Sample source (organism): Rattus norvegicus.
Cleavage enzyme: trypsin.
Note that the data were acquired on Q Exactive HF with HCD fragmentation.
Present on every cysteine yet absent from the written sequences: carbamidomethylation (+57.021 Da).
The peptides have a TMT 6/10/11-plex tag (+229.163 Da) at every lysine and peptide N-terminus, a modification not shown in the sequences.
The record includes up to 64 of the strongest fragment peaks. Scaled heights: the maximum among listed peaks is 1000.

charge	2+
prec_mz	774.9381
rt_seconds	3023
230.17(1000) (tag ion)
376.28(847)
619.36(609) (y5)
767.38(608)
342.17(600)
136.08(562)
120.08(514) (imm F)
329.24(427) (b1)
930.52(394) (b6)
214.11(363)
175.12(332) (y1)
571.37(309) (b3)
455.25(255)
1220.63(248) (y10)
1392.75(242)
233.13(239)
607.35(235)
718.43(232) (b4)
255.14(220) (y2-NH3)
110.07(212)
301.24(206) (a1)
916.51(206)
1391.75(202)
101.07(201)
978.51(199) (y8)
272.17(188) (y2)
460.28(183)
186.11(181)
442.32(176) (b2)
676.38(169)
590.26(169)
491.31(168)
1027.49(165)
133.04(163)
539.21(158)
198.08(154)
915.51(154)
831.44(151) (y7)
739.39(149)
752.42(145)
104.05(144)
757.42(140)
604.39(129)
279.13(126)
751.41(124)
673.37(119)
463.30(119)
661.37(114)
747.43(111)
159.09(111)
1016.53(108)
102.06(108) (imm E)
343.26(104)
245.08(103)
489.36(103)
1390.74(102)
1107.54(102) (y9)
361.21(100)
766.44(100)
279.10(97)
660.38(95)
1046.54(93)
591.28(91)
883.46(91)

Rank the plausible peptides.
{"VLEFPDFTVPR": 0.99}